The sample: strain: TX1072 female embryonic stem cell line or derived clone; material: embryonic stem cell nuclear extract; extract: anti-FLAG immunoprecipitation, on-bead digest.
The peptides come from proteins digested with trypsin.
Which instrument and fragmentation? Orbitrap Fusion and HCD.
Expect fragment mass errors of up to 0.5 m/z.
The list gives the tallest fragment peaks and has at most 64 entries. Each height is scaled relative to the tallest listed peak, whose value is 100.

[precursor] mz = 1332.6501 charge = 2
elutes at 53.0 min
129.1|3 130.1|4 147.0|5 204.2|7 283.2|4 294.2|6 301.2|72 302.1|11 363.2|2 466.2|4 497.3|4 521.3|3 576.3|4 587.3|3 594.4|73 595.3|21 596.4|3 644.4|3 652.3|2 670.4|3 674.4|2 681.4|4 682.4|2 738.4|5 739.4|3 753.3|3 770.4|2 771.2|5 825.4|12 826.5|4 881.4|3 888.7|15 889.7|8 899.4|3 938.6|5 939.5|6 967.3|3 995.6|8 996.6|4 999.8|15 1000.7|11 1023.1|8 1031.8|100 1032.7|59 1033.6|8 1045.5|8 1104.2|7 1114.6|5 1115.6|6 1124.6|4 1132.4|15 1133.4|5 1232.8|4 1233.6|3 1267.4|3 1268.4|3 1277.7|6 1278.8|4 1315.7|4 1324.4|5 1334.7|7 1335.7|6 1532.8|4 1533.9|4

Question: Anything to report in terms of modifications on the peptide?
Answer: Modifications to report: none.

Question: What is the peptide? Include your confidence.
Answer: SLSNGPMTQESPTGPANGLSGSPPVPGK
Est. probability: 0.99

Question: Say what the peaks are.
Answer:
* 147.0 = y1
* 204.2 = y2
* 301.2 = y3
* 497.3 = y5
* 594.4 = y6
* 681.4 = y7
* 738.4 = y8
* 825.4 = y9
* 938.6 = y10
* 995.6 = y11
* 1277.7 = y14
* 1334.7 = y15
* 1532.8 = y17
* 1045.5 = b10
* 129.1 = y1-H2O
* 130.1 = y1-NH3
* 283.2 = y3-H2O
* 576.3 = y6-H2O
* 670.4 = b7-NH3
* 770.4 = b8-H2O
* 899.4 = b9-NH3
* 1114.6 = b11-H2O
* 1115.6 = b11-NH3
* 1132.4 = b11 or y24++
* 595.3 = y6 isotope
* 682.4 = y7 isotope
* 826.5 = y9 isotope
* 996.6 = y11 isotope
* 1278.8 = y14 isotope
* 1335.7 = y15 isotope
* 1533.9 = y17 isotope